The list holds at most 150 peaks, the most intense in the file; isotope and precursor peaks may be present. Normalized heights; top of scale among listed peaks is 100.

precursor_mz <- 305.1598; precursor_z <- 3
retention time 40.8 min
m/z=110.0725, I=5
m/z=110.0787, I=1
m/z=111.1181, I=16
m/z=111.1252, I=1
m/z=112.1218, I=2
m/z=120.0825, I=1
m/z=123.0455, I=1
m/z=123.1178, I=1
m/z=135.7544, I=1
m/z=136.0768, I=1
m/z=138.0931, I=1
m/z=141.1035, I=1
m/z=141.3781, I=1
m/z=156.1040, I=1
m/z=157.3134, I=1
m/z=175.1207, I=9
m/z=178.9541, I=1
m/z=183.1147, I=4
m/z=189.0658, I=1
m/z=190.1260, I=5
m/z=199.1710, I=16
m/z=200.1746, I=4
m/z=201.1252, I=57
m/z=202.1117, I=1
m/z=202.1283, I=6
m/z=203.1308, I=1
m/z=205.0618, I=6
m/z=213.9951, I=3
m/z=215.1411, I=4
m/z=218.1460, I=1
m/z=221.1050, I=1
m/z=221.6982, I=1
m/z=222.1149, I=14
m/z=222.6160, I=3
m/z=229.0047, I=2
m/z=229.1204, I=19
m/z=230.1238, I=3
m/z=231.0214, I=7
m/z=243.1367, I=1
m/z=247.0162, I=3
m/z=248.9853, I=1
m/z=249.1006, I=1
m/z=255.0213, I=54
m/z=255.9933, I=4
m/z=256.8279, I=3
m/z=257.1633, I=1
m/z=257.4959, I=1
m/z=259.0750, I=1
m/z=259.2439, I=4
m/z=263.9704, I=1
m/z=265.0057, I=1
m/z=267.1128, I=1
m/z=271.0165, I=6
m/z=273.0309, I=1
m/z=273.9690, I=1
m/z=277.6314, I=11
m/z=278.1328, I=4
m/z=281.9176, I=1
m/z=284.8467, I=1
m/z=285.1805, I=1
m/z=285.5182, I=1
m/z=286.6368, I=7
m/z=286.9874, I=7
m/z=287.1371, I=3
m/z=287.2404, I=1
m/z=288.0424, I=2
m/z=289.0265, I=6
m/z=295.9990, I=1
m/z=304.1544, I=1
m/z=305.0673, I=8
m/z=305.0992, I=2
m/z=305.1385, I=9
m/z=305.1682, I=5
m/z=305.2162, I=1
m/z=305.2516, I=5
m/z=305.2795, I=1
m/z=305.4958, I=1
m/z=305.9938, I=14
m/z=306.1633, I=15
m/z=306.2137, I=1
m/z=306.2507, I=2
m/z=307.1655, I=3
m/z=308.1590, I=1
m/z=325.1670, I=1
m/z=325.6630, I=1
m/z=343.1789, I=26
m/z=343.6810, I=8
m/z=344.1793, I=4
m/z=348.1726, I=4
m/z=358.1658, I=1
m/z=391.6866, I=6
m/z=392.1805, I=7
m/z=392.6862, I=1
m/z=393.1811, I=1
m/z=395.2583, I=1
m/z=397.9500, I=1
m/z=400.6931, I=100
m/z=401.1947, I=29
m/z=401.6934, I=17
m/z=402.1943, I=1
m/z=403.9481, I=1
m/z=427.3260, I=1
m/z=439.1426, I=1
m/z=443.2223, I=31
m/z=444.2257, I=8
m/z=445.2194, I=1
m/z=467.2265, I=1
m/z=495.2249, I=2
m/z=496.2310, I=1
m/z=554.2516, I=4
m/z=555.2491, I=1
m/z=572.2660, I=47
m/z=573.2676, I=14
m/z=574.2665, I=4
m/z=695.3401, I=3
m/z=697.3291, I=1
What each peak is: y1 +R 175.12; y3 +HM 443.22; y3++ 222.11; y4 +E 572.27; y4++ 286.64; y5++ +L 343.18; y6++ +D 400.69; b2 +ID 229.12; y4-H2O 554.25; y4-H2O++ 277.63; y6-H2O++ 391.69; y6-NH3++ 392.18; a2 201.13; int. LE-CO 215.14; int. LE 243.14; int. EH-H2O 249.10; int. EH 267.11; int. DLE 358.17; int. DLEH 495.22; Imm-H 110.07; a2 isotope 202.13; a2 2nd isotope 203.13; y3++ isotope 222.62; b2 isotope 230.12; y4-H2O++ isotope 278.13; y4++ isotope 287.14; y5++ isotope 343.68; y5++ 2nd isotope 344.18; y6-NH3++ isotope 392.69; y6++ isotope 401.19; y6++ 2nd isotope 401.69; y6++ 3rd isotope 402.19; y3 isotope 444.23; int. DLEH isotope 496.23; y4 isotope 573.27; y4 2nd isotope 574.27
Matches:
#1 IDLEHMR: firm
Modifications: none
Elemental formula: C38H64N12O12S
Matched intensity: 64%
From protein: Ras-related protein Rab-28 (RAB28, P51157)
Protein positions: 131-137
Taxon: Homo sapiens
Measured neutral mass: 912.458 Da

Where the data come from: The biological source of the sample is Homo sapiens. Protease for the digest: trypsin. Fragmentation was carried out by HCD.